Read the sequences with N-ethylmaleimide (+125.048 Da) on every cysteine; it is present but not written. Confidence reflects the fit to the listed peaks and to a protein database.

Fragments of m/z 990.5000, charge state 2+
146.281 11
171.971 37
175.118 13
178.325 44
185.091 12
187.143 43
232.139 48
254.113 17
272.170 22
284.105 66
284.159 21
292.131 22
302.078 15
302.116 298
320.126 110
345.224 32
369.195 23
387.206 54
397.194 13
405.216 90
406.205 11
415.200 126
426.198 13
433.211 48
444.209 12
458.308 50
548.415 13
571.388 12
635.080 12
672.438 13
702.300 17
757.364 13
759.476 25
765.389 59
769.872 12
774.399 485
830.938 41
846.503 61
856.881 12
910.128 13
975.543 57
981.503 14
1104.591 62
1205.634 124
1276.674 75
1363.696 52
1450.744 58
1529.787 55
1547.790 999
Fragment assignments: 175.118 [y1]; 232.139 [y2]; 345.224 [y3]; 458.308 [y4]; 571.388 [y5]; 672.438 [y6]; 759.476 [y7]; 846.503 [y8]; 975.543 [y9]; 1104.591 [y10]; 1205.634 [y11]; 1276.674 [y12]; 1363.696 [y13]; 1450.744 [y14]; 1547.790 [y15]; 774.399 [y15++]; 830.938 [y16++]; 320.126 [b3]; 433.211 [b4]; 1529.787 [y15-H2O]; 765.389 [y15-H2O++]; 302.116 [b3-H2O]; 415.200 [b4-H2O]; 292.131 [a3]; 405.216 [a4]; 981.503 [precursor-H2O++]; 185.091 [internal PS]; 444.209 [internal PSSAT]
Plausible peptides:
  MSTIPSSATEESSTILLGR (confidence 99%)
PTMs: none; Formula: C82H142N22O32S; Precursor mass error: -1.4 ppm; Bonds covered: 16 of 18; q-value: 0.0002; Stretches of unproven order: M1-T3

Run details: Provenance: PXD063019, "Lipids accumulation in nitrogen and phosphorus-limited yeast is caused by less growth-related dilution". Species in the dataset: Yarrowia lipolytica and Rhodotorula toruloides. Conditions of this sample: strain: IFO0880; material: cells; method: label-free data-dependent acquisition, Orbitrap Fusion Lumos. Proteolysis was carried out with trypsin. Spectra were acquired by HCD fragmentation.